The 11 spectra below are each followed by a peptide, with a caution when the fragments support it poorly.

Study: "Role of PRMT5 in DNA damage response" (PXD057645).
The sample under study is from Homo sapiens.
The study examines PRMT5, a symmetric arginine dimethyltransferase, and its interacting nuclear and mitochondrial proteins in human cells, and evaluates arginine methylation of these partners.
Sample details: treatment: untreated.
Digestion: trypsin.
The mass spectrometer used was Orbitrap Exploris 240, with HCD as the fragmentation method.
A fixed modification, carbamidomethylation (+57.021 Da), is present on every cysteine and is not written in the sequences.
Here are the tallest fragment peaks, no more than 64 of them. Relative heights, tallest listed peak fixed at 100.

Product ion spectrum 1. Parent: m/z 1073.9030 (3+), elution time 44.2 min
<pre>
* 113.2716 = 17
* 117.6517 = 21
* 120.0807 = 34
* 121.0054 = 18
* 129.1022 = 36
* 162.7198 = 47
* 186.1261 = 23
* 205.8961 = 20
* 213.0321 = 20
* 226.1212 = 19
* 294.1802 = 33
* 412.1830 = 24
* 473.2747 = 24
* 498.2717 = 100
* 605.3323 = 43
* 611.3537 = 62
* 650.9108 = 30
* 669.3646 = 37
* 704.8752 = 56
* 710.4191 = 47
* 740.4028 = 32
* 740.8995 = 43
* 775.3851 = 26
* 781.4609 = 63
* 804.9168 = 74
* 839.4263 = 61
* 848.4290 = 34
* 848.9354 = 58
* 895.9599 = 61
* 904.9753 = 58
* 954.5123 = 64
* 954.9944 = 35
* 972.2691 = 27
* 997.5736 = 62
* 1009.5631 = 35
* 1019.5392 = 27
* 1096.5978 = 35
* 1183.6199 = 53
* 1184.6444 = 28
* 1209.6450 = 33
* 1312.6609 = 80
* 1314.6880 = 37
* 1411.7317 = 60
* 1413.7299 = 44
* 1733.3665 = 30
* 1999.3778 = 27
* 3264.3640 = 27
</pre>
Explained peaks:
m/z 294.1802: y2 +FK
m/z 498.2717: y4 +GF
m/z 710.4191: y6 +VI
m/z 781.4609: y7 +A
m/z 1009.5631: y9 +EV
m/z 1096.5978: y10 +S
m/z 1183.6199: y11 +S
m/z 1312.6609: y12 +E
m/z 1411.7317: y13 +V
m/z 611.3537: b6
m/z 997.5736: b10
m/z 1209.6450: b12 +PD
m/z 605.3323: b12 2+
m/z 669.3646: b14 2+ +GA
m/z 704.8752: b15 2+ +A
m/z 740.4028: b16 2+ +A
m/z 804.9168: b17 2+ +E
m/z 848.4290: b18 2+ +S
m/z 904.9753: b19 2+ +L
m/z 954.5123: b20 2+ +V
m/z 129.1022: y1-H2O
m/z 839.4263: b18-H2O 2+
m/z 895.9599: b19-H2O 2+
m/z 412.1830: PDGAA internal
m/z 120.0807: imm(F)
m/z 740.8995: b16 2+ isotope
m/z 848.9354: b18 2+ isotope
Peptide: KRTGPAATTLPDGAAAESLVESSEVAVIGFFK
Confidence: 99%
Chemical formula: C143H231N37O47
Calculated mass: 3218.6823 Da
Precursor mass error: +1.5 ppm
Matched intensity: 72%
Bonds covered: 17 of 31
Protein: Protein disulfide-isomerase (P4HB, P07237)
Stretches of unproven order: K1-A6, A7-L10, P11-D12, G13-A14, E24-V25, V27-I28, G29-F30, F31-K32

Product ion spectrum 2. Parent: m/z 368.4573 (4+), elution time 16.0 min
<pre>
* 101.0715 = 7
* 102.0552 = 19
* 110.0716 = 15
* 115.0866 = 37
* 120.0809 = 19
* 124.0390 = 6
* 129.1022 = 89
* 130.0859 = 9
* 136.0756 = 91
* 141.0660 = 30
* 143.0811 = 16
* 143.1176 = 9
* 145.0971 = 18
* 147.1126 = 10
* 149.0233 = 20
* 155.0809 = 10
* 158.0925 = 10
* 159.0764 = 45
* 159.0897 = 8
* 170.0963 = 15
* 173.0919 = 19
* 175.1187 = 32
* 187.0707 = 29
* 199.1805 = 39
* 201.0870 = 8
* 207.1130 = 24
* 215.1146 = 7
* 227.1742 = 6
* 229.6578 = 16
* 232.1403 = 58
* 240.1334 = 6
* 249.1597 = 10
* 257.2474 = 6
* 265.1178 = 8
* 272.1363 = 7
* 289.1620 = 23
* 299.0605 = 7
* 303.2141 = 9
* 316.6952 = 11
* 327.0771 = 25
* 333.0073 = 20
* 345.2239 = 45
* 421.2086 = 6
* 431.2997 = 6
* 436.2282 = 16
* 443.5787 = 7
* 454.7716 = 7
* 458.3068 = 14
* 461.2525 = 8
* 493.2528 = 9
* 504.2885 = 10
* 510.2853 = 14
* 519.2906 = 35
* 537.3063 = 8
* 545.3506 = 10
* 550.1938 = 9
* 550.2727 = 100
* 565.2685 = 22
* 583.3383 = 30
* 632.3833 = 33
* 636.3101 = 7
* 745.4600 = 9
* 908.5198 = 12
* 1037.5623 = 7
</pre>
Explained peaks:
m/z 147.1126: y1 +K
m/z 303.2141: y2 +R
m/z 545.3506: y4 +NK
m/z 632.3833: y5 +S
m/z 316.6952: y5 2+
m/z 745.4600: y6 +I
m/z 249.1597: y6 3+
m/z 908.5198: y7 +Y
m/z 454.7716: y7 2+
m/z 1037.5623: y8 +E
m/z 519.2906: y8 2+
m/z 583.3383: y9 2+ +K
m/z 443.5787: y10 3+ +Y
m/z 143.0811: b2 +AA
m/z 129.1022: y1-H2O
m/z 130.0859: y1-NH3
m/z 510.2853: y8-H2O 2+
m/z 115.0866: a2
m/z 421.2086: YKE internal
m/z 102.0552: imm(E)
m/z 136.0756: imm(Y)
Peptide: AAYKEYISNKRK
Confidence: 99%
Chemical formula: C66H107N19O19
Calculated mass: 1469.7991 Da
Precursor mass error: +0.7 ppm
Matched intensity: 37%
Bonds covered: 9 of 11
Protein: Nucleolar transcription factor 1 (UBTF, P17480)
Stretches of unproven order: N9-K10

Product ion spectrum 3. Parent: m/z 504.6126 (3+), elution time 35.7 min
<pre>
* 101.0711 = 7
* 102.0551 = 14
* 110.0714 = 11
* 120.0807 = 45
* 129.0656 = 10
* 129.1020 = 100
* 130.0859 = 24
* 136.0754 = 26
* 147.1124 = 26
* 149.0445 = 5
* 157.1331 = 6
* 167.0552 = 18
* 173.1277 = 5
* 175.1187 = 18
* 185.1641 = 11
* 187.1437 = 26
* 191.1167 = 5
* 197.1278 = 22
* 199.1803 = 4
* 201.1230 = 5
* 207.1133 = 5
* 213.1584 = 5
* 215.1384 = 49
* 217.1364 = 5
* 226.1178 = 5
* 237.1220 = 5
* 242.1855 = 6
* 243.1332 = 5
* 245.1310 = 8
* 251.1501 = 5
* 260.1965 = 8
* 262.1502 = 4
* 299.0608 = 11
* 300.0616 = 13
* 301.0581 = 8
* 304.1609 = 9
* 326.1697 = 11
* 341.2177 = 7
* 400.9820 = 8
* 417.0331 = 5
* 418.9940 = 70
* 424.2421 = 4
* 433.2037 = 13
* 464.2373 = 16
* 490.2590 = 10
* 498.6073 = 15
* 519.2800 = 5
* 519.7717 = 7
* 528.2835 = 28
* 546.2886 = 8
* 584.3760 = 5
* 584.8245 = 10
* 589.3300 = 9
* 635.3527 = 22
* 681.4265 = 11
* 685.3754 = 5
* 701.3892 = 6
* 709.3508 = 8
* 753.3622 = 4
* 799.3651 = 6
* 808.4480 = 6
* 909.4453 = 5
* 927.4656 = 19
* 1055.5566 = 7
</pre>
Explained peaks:
m/z 147.1124: y1 +K
m/z 927.4656: y8
m/z 464.2373: y8 2+
m/z 1055.5566: y9 +K
m/z 528.2835: y9 2+
m/z 584.8245: y10 2+ +L
m/z 635.3527: y11 2+ +T
m/z 243.1332: b2 +EI
m/z 129.1020: y1-H2O
m/z 130.0859: y1-NH3
m/z 519.2800: y9-H2O 2+
m/z 519.7717: y9-NH3 2+
m/z 326.1697: b3-H2O
m/z 102.0551: a1
m/z 215.1384: a2
m/z 498.6073: parent-H2O 3+
m/z 120.0807: imm(F)
Peptide: EITLKGFREGSFK
Confidence: 90%
Chemical formula: C69H110N18O20
Calculated mass: 1510.8144 Da
Precursor mass error: +1.1 ppm
Matched intensity: 46%
Bonds covered: 5 of 12
Protein: ATP-dependent RNA helicase DDX50 (DDX50, Q9BQ39)
Stretches of unproven order: E1-I2, G6-F12

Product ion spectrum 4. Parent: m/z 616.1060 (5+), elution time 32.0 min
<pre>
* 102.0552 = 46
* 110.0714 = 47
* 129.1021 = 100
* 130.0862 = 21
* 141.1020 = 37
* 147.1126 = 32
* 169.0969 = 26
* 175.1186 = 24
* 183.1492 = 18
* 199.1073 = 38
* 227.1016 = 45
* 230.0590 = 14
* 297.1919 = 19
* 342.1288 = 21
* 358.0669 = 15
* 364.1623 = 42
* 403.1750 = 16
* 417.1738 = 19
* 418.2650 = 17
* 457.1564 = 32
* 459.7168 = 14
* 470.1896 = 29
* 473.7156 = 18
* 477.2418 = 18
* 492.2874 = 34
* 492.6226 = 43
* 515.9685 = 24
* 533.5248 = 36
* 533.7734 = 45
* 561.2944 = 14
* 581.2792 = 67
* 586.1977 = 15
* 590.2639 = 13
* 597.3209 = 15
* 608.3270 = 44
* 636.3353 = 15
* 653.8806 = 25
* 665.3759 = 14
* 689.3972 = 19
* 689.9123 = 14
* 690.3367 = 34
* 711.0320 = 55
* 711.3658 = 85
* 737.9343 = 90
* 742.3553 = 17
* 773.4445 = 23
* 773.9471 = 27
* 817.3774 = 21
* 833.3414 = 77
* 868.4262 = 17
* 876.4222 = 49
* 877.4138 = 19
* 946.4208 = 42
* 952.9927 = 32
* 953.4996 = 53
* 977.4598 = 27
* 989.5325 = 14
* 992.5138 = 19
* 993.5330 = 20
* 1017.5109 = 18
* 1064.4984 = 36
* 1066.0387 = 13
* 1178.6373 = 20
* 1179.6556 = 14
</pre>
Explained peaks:
m/z 147.1126: y1 +K
m/z 418.2650: y4 +GTI
m/z 993.5330: y8
m/z 653.8806: y11 2+ +KGK
m/z 689.3972: y12 2+ +A
m/z 737.9343: y13 2+ +P
m/z 492.2874: y13 3+
m/z 773.4445: y14 2+ +A
m/z 515.9685: y14 3+
m/z 597.3209: y16 3+ +DE
m/z 952.9927: y17 2+ +D
m/z 1017.5109: y18 2+ +E
m/z 1066.0387: y19 2+ +P
m/z 711.0320: y19 3+
m/z 477.2418: b4
m/z 817.3774: b8
m/z 946.4208: b9 +E
m/z 473.7156: b9 2+
m/z 977.4598: b27 3+
m/z 129.1021: y1-H2O
m/z 130.0862: y1-NH3
m/z 742.3553: b7-H2O
m/z 183.1492: a2
m/z 297.1919: PAK internal
m/z 342.1288: PED internal
m/z 364.1623: PEH internal
m/z 457.1564: PEDD internal
m/z 586.1977: PEDDE internal
m/z 102.0552: imm(E)
m/z 110.0714: imm(H)
m/z 492.6226: y13 3+ isotope
m/z 711.3658: y19 3+ isotope
m/z 773.9471: y14 2+ isotope
m/z 953.4996: y17 2+ isotope
Peptide: LPEHPEGGEPEDDEAPAKGKFNWKGTIK
Confidence: 90%
Chemical formula: C137H206N36O45
Calculated mass: 3075.4938 Da
Precursor mass error: -0.1 ppm
Matched intensity: 57%
Bonds covered: 13 of 27
Protein: Cell growth-regulating nucleolar protein (LYAR, Q9NX58)
Stretches of unproven order: L1-H4, P5-G8, D13-E14, K18-K20, F21-K24, G25-I27

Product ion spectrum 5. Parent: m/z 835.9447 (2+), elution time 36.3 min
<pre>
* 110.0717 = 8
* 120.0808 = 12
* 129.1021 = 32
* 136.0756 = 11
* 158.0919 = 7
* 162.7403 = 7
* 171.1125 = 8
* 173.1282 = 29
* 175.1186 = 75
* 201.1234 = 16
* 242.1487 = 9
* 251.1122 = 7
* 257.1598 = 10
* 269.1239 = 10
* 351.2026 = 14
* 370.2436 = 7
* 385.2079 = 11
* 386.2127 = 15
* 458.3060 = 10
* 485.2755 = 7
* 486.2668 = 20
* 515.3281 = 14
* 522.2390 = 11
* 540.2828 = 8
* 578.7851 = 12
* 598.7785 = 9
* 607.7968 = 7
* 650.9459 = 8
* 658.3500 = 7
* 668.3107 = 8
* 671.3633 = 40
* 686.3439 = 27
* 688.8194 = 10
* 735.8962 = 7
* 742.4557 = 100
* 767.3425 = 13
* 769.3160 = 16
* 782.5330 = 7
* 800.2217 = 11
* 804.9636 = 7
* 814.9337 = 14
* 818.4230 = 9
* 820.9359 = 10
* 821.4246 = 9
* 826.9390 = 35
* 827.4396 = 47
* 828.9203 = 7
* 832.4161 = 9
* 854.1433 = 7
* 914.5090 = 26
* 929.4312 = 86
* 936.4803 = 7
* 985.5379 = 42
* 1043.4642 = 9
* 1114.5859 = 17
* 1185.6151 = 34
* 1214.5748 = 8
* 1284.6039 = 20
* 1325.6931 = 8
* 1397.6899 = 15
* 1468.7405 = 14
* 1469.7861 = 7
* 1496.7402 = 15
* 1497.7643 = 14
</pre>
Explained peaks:
m/z 175.1186: y1 +R
m/z 458.3060: y4 +ALV
m/z 515.3281: y5 +G
m/z 742.4557: y7 +NL
m/z 914.5090: y9 +GD
m/z 985.5379: y10 +A
m/z 1114.5859: y11 +E
m/z 1185.6151: y12 +A
m/z 671.3633: y13 2+ +R
m/z 735.8962: y14 2+ +E
m/z 201.1234: b2 +SL
m/z 486.2668: b4 +ER
m/z 686.3439: b6 +AE
m/z 929.4312: b9 +AGD
m/z 1043.4642: b10 +N
m/z 522.2390: b10 2+
m/z 578.7851: b11 2+ +L
m/z 1284.6039: b13 +GA
m/z 1397.6899: b14 +L
m/z 158.0919: y1-NH3
m/z 257.1598: y2-NH3
m/z 370.2436: y3-NH3
m/z 540.2828: b5-NH3
m/z 598.7785: b12-NH3 2+
m/z 173.1282: a2
m/z 658.3500: a6
m/z 826.9390: parent-H2O 2+
m/z 827.4396: parent-NH3 2+
m/z 171.1125: LG internal
m/z 242.1487: LGA internal
Peptide: SLERAEAGDNLGALVR
Confidence: 99%
Chemical formula: C69H119N23O25
Calculated mass: 1669.8747 Da
Precursor mass error: +0.1 ppm
Matched intensity: 68%
Bonds covered: 13 of 15
Protein: Elongation factor Tu, mitochondrial (TUFM, P49411)
Stretches of unproven order: S1-L2, G8-D9

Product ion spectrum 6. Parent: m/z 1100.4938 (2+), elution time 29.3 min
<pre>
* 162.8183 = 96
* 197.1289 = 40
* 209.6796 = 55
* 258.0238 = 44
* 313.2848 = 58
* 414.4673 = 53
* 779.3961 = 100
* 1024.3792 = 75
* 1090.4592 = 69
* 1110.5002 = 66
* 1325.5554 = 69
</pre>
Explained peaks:
m/z 779.3961: y6
m/z 1110.5002: y9 +ESD
m/z 1090.4592: b11
Peptide: SRINSSGESGDESDEFLQSR
Confidence: 60%

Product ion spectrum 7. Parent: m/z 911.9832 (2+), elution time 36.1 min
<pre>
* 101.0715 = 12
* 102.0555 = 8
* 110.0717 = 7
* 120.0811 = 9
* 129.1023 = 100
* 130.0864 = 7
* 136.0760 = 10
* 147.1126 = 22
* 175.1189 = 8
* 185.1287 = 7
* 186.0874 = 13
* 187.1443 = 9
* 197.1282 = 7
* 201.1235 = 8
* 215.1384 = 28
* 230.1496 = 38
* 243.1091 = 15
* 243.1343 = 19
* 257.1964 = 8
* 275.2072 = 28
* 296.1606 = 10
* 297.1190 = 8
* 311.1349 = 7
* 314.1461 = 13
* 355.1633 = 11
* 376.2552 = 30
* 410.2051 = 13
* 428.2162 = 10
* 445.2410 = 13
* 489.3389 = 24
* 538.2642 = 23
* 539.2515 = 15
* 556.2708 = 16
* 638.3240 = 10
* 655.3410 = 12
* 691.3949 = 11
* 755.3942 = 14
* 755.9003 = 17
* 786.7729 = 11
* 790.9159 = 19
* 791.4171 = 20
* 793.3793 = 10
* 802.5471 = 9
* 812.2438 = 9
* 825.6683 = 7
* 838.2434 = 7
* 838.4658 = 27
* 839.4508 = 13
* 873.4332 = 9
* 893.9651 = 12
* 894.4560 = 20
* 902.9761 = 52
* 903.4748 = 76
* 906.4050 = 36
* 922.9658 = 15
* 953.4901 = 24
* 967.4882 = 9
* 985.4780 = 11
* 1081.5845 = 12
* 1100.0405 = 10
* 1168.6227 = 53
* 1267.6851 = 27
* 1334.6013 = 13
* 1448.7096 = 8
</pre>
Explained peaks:
m/z 147.1126: y1 +K
m/z 275.2072: y2 +K
m/z 376.2552: y3 +T
m/z 489.3389: y4 +I
m/z 691.3949: y6 +SD
m/z 838.4658: y7 +F
m/z 953.4901: y8 +D
m/z 1081.5845: y9 +K
m/z 1168.6227: y10 +S
m/z 1267.6851: y11 +V
m/z 755.3942: y13 2+ +NQ
m/z 790.9159: y14 2+ +A
m/z 243.1343: b2 +EL
m/z 428.2162: b4 +AN
m/z 556.2708: b5 +Q
m/z 655.3410: b6 +V
m/z 129.1023: y1-H2O
m/z 130.0864: y1-NH3
m/z 257.1964: y2-H2O
m/z 296.1606: b3-H2O
m/z 410.2051: b4-H2O
m/z 538.2642: b5-H2O
m/z 539.2515: b5-NH3
m/z 967.4882: b9-H2O
m/z 102.0555: a1
m/z 215.1384: a2
m/z 902.9761: parent-H2O 2+
m/z 903.4748: parent-NH3 2+
m/z 185.1287: LA internal
m/z 186.0874: AN internal
m/z 230.1496: TK internal
m/z 243.1091: NQ internal
m/z 314.1461: ANQ internal
m/z 101.0715: imm(Q)
m/z 120.0811: imm(F)
m/z 755.9003: y13 2+ isotope
m/z 791.4171: y14 2+ isotope
Peptide: ELANQVSKDFSDITKK
Confidence: 99%
Chemical formula: C79H131N21O28
Calculated mass: 1821.9472 Da
Precursor mass error: +2.5 ppm
Matched intensity: 74%
Bonds covered: 13 of 15
Protein: Nucleolar RNA helicase 2 (DDX21, Q9NR30)
Stretches of unproven order: E1-L2, S11-D12

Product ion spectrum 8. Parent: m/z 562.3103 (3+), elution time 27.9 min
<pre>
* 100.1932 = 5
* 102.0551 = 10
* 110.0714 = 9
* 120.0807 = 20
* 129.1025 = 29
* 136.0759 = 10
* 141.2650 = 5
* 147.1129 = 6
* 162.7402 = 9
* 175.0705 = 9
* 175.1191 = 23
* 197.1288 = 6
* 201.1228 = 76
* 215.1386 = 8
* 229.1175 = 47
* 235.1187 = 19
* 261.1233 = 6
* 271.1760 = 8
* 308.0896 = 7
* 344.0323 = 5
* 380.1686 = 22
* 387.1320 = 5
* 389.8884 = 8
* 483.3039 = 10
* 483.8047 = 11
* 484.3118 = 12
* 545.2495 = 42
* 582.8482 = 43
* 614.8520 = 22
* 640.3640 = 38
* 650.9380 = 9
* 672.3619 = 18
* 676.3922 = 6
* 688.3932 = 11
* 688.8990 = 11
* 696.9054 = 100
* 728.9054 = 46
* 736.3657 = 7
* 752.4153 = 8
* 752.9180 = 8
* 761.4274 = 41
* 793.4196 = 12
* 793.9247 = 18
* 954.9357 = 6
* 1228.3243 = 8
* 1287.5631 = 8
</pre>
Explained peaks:
m/z 175.1191: y1 +R
m/z 484.3118: y8 2+
m/z 614.8520: y10 2+ +NM[Oxidation]
m/z 672.3619: y11 2+ +D
m/z 728.9054: y12 2+ +L
m/z 793.4196: y13 2+ +E
m/z 229.1175: b2 +VE
m/z 271.1760: y2-NH3
m/z 582.8482: y10-CH4SO 2+
m/z 640.3640: y11-CH4SO 2+
m/z 696.9054: y12-CH4SO 2+
m/z 761.4274: y13-CH4SO 2+
m/z 201.1228: a2
m/z 102.0551: imm(E)
m/z 793.9247: y13 2+ isotope
Peptide: VELDNM[Oxidation]PLRGKQLR
Confidence: 90%
Chemical formula: C71H125N23O22S
Calculated mass: 1683.9090 Da
Precursor mass error: +0.0 ppm
Matched intensity: 61%
Bonds covered: 6 of 13
Protein: Non-POU domain-containing octamer-binding protein (NONO, Q15233)
Stretches of unproven order: N5-M6, P7-L13

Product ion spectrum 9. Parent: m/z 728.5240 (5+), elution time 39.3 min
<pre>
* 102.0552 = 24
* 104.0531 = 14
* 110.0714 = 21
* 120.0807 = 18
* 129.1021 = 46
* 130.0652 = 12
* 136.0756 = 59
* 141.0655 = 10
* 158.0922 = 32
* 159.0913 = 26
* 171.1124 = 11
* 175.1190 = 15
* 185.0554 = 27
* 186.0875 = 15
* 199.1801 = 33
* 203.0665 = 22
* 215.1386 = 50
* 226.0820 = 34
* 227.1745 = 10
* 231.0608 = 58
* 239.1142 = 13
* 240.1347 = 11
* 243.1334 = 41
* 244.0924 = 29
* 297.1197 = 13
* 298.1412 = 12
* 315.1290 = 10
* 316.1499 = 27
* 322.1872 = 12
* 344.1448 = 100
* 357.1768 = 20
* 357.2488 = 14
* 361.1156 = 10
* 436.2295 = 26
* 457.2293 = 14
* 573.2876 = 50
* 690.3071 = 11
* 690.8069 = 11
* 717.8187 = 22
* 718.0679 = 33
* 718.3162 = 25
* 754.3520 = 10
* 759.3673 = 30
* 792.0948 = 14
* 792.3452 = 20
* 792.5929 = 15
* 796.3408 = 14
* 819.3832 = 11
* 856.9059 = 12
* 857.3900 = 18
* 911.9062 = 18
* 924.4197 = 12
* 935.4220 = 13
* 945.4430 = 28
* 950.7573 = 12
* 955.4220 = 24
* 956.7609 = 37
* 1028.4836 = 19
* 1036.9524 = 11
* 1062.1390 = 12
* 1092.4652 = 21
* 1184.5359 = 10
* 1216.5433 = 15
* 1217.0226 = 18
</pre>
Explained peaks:
m/z 175.1190: y1 +R
m/z 322.1872: y2 +F
m/z 436.2295: y3 +N
m/z 573.2876: y4 +H
m/z 759.3673: y5 +W
m/z 945.4430: y6 +W
m/z 690.3071: y9 2+ +TWM[Oxidation]
m/z 754.3520: y10 2+ +K
m/z 911.9062: y13 2+ +GEE
m/z 955.4220: y14 2+ +S
m/z 1036.9524: y15 2+ +Y
m/z 956.7609: y22 3+
m/z 231.0608: b2 +DD
m/z 344.1448: b3 +I
m/z 457.2293: b4 +I
m/z 158.0922: y1-NH3
m/z 1028.4836: y7-CH4SO
m/z 203.0665: a2
m/z 316.1499: a3
m/z 186.0875: NA internal
m/z 199.1801: II-CO internal
m/z 215.1386: IE-CO internal
m/z 226.0820: EN-H2O internal
m/z 227.1745: II internal
m/z 239.1142: TH internal
m/z 243.1334: IE internal
m/z 244.0924: EN internal
m/z 297.1197: ENA-H2O internal
m/z 315.1290: ENA internal
m/z 357.1768: IEN internal
m/z 102.0552: imm(E)
m/z 104.0531: imm(M)
m/z 110.0714: imm(H)
m/z 120.0807: imm(F)
m/z 136.0756: imm(Y)
m/z 159.0913: imm(W)
m/z 690.8069: y9 2+ isotope
Peptide: DDIIENAPTTHTEEYSGEEKTWM[Oxidation]WWHNFR
Confidence: 99%
Chemical formula: C162H224N42O53S
Calculated mass: 3637.5845 Da
Precursor mass error: -0.2 ppm
Matched intensity: 69%
Bonds covered: 15 of 28
Protein: Protein arginine N-methyltransferase 5 (PRMT5, O14744)
Stretches of unproven order: E5-A7, P8-E14, G17-E19, T21-M23

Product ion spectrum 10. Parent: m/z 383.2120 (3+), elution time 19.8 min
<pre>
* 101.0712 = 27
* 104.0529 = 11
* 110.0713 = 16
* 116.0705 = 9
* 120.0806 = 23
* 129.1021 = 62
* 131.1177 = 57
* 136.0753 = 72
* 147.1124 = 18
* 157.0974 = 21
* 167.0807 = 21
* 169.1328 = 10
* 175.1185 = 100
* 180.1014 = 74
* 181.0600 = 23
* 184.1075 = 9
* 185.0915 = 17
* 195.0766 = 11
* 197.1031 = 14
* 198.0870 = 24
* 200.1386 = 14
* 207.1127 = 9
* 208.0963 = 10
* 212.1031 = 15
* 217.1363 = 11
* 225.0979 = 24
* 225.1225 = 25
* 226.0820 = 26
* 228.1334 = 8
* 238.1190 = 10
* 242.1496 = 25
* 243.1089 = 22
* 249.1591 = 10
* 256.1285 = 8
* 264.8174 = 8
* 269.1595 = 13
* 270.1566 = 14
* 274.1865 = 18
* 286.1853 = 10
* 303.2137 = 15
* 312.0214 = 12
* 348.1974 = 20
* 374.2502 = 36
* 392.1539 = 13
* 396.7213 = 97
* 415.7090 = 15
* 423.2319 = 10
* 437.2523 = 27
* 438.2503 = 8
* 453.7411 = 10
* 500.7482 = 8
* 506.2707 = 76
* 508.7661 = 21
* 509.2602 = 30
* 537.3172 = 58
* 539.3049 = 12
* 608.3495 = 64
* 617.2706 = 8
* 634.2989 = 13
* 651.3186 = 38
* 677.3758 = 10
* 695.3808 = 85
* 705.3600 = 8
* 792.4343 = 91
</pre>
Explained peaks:
m/z 175.1185: y1 +R
m/z 303.2137: y2 +K
m/z 374.2502: y3 +A
m/z 537.3172: y4 +Y
m/z 269.1595: y4 2+
m/z 608.3495: y5 +A
m/z 695.3808: y6 +S
m/z 348.1974: y6 2+
m/z 792.4343: y7 +P
m/z 396.7213: y7 2+
m/z 264.8174: y7 3+
m/z 453.7411: y8 2+ +N
m/z 242.1496: b2 +IQ
m/z 286.1853: y2-NH3
m/z 677.3758: y6-H2O
m/z 508.7661: y9-H2O 2+
m/z 509.2602: y9-NH3 2+
m/z 225.1225: b2-NH3
m/z 157.0974: PS-CO internal
m/z 167.0807: PS-H2O internal
m/z 184.1075: NP-CO internal
m/z 185.0915: PS internal
m/z 200.1386: AK internal
m/z 212.1031: NP internal
m/z 238.1190: PSA-H2O internal
m/z 243.1089: QN internal
m/z 256.1285: PSA internal
m/z 101.0712: imm(Q)
m/z 136.0753: imm(Y)
Peptide: IQNPSAYAKR
Confidence: 99%
Chemical formula: C50H82N16O15
Calculated mass: 1146.6146 Da
Precursor mass error: -0.3 ppm
Matched intensity: 57%
Bonds covered: 8 of 9
Protein: La-related protein 4B (LARP4B, Q92615)
Stretches of unproven order: I1-Q2

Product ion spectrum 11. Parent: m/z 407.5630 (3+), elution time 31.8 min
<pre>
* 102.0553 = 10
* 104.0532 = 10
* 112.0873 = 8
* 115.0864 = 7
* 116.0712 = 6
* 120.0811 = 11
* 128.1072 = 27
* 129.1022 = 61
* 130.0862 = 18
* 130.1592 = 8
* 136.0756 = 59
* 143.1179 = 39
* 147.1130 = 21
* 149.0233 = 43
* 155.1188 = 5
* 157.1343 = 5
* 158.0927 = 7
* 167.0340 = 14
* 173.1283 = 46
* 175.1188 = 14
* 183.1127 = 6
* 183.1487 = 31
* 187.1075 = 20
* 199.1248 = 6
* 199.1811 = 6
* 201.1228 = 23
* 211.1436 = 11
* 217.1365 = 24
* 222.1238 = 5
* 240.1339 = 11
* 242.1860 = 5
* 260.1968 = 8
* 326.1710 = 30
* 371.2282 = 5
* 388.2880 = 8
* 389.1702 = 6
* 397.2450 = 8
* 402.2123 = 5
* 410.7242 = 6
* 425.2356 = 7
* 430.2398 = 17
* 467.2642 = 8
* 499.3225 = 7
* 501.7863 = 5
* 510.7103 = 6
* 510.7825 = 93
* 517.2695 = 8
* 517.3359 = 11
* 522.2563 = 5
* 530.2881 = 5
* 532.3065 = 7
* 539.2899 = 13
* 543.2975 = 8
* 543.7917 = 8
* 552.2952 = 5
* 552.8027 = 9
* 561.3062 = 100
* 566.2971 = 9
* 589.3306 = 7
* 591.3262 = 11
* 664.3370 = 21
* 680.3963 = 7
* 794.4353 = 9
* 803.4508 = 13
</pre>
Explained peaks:
m/z 175.1188: y1 +R
m/z 430.2398: y4 +PTG
m/z 517.2695: y5 +S
m/z 664.3370: y6 +F
m/z 410.7242: y7 2+ +R
m/z 467.2642: y8 2+ +L
m/z 510.7825: y9 2+ +S
m/z 561.3062: y10 2+ +T
m/z 201.1228: b2 +VT
m/z 158.0927: y1-NH3
m/z 402.2123: y7-NH3 2+
m/z 552.2952: y10-H2O 2+
m/z 183.1127: b2-H2O
m/z 173.1283: a2
m/z 112.0873: imm(R-NH3)
m/z 120.0811: imm(F)
Peptide: VTSLRFSPTGR
Confidence: 99%
Chemical formula: C53H89N17O16
Calculated mass: 1219.6673 Da
Precursor mass error: -0.1 ppm
Matched intensity: 36%
Bonds covered: 8 of 10
Protein: Periodic tryptophan protein 2 homolog (PWP2, Q15269)
Stretches of unproven order: P8-G10